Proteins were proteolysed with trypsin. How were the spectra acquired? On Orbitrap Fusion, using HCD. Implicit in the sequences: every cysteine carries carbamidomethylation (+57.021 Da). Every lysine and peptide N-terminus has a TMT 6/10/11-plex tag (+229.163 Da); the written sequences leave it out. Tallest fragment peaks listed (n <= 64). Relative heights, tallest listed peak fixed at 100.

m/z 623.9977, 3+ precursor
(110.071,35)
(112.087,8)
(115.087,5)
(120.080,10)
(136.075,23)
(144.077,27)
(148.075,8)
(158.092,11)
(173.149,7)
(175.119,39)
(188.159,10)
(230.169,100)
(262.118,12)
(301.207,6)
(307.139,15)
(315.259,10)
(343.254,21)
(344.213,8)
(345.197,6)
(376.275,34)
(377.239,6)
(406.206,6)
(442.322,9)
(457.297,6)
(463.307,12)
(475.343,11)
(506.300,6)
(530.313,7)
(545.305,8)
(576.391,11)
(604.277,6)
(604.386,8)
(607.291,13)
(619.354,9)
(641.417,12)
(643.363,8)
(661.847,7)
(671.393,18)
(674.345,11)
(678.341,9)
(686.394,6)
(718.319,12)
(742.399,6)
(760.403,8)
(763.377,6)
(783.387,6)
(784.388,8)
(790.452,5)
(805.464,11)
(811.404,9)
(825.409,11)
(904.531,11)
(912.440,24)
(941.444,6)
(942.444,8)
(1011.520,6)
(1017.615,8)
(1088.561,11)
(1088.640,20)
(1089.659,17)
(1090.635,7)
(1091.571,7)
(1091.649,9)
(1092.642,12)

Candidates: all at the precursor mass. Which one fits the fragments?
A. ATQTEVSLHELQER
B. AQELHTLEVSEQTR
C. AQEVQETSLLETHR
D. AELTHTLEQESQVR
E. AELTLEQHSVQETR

The answer is A, ATQTEVSLHELQER.

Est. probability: 99%
Identified fragments: 110.07 (immonium H), 112.09 (immonium R-NH3), 158.09 (y1-NH3), 175.12 (y1), 230.17 (cleaved tag), 301.21 (b1), 406.21 (y6(2+)), 530.31 (b3), 545.31 (y4), 674.35 (y5), 742.40 (b5-H2O), 760.40 (b5), 811.40 (y6), 1011.52 (y8)